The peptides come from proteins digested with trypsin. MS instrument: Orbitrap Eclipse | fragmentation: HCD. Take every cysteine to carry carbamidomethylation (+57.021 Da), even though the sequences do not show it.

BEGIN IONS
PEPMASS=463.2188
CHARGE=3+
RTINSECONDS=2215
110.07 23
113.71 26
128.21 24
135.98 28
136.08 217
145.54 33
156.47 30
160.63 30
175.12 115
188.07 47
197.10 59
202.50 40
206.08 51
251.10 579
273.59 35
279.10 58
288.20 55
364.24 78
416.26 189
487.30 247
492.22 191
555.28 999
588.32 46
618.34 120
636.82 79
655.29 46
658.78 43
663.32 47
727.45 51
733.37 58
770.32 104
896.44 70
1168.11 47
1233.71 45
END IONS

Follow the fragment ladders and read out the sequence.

Charge 3+ and m/z 463.2188 put the neutral mass of the precursor at 1386.635 Da.

y-ion series, C-terminus onward, starting at 19.018 (water plus a proton):
y1 175.12: +156.10 = R
y2 288.20: +113.08 = L/I
y3 416.26: +128.06 = Q
y4 487.30: +71.04 = A
y5 618.34: +131.04 = M
y6 733.37: +115.03 = D
y7 896.44: +163.07 = Y
From the end of the y ladder to the whole peptide (MH+): 491.20 = an open gap

b ions read from the N-terminal end; the starting point is a proton (1.007):
b2 279.10: +278.09 = a gap that may be D + Y, or F + M, or M + M(+15.99) (this step gives no order)
b4 492.22: +213.12 = a gap that may be G + R, or N + V (this step gives no order)
b5 655.29: +163.07 = Y
b6 770.32: +115.03 = D

Reading, N- to C-terminus: [278.09 Da][213.12 Da]YDMAQLR (unresolved stretches are given as masses). L = Leu or Ile.

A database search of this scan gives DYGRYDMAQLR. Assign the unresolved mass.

278.09 = DY (calculated 278.090)
213.12 = GR (calculated 213.123)
The whole peptide comes to 1386.635 Da, against 1386.635 measured.

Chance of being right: 99%
Matched peaks:
175.12 → y1
288.20 → y2
416.26 → y3
487.30 → y4
618.34 → y5
733.37 → y6
896.44 → y7
555.28 → y9^2+
636.82 → y10^2+
279.10 → b2
492.22 → b4
655.29 → b5
770.32 → b6
251.10 → a2
136.08 → imm Y